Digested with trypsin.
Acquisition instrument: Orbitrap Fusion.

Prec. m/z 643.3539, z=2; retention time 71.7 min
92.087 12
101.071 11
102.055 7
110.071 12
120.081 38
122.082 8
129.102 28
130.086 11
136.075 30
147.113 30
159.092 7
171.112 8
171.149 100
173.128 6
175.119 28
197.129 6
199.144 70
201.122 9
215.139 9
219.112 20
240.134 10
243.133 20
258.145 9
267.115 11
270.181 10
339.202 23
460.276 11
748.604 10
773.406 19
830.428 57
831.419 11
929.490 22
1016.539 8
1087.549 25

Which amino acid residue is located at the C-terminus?
Lysine, written K.

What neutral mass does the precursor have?
Subtract 1.00728 from the m/z and multiply the result by 2: 1284.693 Da.

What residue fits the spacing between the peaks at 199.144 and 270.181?
Spacing 71.037 -> alanine (A), residue mass 71.037.

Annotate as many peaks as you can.
147.11 y1 +K, 460.28 y4 +AEL, 773.41 y7 +PTD, 830.43 y8 +G, 929.49 y9 +V, 1016.54 y10 +S, 1087.55 y11 +A, 199.14 b2 +VV, 270.18 b3 +A, 129.10 y1-H2O, 130.09 y1-NH3, 339.20 b4-H2O, 171.15 a2, 171.11 int VA, 215.14 int EL-CO, 240.13 int VAS-H2O, 243.13 int EL, 258.15 int VAS, 102.06 immonium E

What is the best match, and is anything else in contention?
VVASVGPTDAELK
Assignment confidence: confident, 99%

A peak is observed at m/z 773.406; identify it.
m/z 773.406 is labelled y7, which refers to the last 7 residues (PTDAELK), charge 1+.

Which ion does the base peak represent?
The m/z 171.149 peak is a2, meaning the first 2 residues (VV), charge 1+, minus CO.

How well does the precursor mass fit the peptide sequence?
The calculated m/z equals 643.3535; accordingly, the error equals +0.6 ppm.

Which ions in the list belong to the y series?
y1, y4, y7, y8, y9, y10 and y11.